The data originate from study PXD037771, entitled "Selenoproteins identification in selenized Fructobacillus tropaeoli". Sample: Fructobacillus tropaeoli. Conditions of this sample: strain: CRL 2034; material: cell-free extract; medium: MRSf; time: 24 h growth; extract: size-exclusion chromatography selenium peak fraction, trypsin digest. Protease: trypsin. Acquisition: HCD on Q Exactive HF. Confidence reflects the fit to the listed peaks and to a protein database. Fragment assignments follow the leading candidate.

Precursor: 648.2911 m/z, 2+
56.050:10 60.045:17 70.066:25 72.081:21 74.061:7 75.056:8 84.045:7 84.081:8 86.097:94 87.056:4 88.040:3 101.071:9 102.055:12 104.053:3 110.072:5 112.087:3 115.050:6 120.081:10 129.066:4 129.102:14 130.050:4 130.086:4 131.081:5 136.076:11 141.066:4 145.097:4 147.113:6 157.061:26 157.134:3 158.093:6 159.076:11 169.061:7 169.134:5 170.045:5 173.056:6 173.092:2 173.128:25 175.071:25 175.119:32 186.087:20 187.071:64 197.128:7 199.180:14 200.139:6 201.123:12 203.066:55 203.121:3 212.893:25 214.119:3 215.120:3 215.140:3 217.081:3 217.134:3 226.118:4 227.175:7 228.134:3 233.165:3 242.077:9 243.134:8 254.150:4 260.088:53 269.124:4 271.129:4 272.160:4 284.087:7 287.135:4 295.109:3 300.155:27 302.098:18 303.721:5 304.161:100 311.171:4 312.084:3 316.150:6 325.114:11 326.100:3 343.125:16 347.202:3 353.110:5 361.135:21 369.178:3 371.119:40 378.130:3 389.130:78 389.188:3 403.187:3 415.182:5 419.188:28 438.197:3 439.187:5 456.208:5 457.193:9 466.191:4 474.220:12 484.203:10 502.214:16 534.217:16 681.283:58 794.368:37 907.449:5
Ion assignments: y2+ (304.161) | imm L/I (86.097) | b4+ (389.130) | int(GE) (187.071) | y5+ (681.283) | b2+ (203.066) | b3+ (260.088) | b4-H2O+ (371.119) | y6+ (794.368) | y1+ (175.119) | y3+ (419.188) | int(GEI) (300.155) | a2+ (175.071) | a4+ (361.135) | int(DGE) (302.098) | a1+ (60.045) | b5+ (502.214) | y4+ (534.217) | int(II-CO) (199.180) | imm E (102.055) | a5+ (474.220) | int(GE-CO) (159.076) | b5-H2O+ (484.203) | imm F (120.081) | b3-H2O+ (242.077) | int(EI) (243.134) | imm E-H2O (84.045) | int(DGE-H2O) (284.087) | int(GE-H2O) (169.061) | int(II) (227.175) | y1-NH3+ (158.093) | int(DG) (173.056) | int(DGEI) (415.182) | y7+ (907.449) | y2-NH3+ (287.135) | int(EI-CO) (215.140) | imm D (88.040) | imm R-NH3 (112.087) | int(FDD) (378.130)
Hits:
#1 SDGEIIFDDER - 99%
Error: -0.1 ppm
Share of listed intensity explained: 68%
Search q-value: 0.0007
Taxon: Fructobacillus tropaeoli
Termini: one end was not made by the enzyme